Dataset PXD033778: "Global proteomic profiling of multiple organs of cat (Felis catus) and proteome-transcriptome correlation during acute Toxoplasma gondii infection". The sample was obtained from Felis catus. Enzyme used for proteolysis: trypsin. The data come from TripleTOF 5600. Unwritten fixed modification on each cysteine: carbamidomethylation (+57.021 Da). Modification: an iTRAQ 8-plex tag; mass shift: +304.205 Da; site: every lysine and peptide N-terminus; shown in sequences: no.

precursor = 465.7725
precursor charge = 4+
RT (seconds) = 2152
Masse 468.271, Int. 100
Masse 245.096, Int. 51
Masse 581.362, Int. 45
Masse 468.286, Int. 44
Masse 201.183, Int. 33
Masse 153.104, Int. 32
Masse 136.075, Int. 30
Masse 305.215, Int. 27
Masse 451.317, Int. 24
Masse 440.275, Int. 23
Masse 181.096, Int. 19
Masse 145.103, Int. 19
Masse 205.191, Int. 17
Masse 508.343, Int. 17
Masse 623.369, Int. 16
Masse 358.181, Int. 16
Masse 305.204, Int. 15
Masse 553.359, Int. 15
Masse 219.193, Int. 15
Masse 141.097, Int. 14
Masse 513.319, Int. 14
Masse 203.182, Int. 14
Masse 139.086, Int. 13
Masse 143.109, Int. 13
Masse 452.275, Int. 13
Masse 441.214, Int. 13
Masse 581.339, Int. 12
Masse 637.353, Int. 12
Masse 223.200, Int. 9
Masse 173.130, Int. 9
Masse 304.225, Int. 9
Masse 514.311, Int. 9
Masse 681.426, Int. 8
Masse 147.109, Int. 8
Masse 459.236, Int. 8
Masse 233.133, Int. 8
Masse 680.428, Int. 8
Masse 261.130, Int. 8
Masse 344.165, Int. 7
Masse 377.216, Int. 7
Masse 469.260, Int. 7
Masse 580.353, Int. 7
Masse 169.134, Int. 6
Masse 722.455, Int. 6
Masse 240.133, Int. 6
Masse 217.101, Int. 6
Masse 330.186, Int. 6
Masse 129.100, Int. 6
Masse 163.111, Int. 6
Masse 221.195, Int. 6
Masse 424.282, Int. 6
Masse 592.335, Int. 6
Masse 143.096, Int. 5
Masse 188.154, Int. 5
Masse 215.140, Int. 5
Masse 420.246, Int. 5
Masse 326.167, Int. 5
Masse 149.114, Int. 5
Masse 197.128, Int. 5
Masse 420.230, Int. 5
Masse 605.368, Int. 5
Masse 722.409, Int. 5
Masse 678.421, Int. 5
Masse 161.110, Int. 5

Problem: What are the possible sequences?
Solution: YIVPM(ox)ITVDGK, almost certain, 99%

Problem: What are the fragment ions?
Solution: 468.271 is b1; 581.362 is b2; 136.075 is immonium Y; 305.215 is whole tag; 451.317 is y1; 440.275 is a1; 508.343 is y2; 623.369 is y3; 358.181 is int. PM(ox)I; 553.359 is a2; 680.428 is b3; 344.165 is int. VPM(ox)

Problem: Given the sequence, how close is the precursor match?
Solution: The theoretical m/z is 465.7745, which gives an error of -4.2 ppm.

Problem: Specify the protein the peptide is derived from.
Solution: Aldo-keto reductase family 1 member A1 (AKR1A1, A0ABI8A0B5), residues 298 to 308.

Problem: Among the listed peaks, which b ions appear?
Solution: b1, b2 and b3.